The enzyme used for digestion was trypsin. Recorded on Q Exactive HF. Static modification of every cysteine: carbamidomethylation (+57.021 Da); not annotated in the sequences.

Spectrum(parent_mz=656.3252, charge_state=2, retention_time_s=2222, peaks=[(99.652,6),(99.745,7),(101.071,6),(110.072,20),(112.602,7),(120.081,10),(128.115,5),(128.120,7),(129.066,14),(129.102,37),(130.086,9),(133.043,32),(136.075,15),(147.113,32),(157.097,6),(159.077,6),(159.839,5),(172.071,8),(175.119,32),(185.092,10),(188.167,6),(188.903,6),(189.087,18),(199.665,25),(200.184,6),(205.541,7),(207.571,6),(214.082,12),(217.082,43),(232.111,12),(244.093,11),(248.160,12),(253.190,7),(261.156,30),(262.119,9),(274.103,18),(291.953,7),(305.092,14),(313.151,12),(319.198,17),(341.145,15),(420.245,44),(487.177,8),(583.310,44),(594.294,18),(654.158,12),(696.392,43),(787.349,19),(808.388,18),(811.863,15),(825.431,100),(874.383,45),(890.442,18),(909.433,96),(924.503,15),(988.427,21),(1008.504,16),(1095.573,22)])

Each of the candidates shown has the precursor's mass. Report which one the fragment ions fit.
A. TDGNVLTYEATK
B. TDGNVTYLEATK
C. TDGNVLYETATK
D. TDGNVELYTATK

Select D (TDGNVELYTATK). Matches among the b and y ions: 8 for A, 8 for B, 9 for C and 11 for D.

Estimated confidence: 99%
Ion assignments:
y1-H2O+: 129.102
y1-NH3+: 130.086
Y immonium: 136.075
y1+: 147.113
int. GN: 172.071
a2+: 189.087
b2+: 217.082
y2+: 248.160
b3+: 274.103
y3+: 319.198
y4+: 420.245
y5+: 583.310
y6+: 696.392
y7+: 825.431
y8+: 924.503
y10+: 1095.573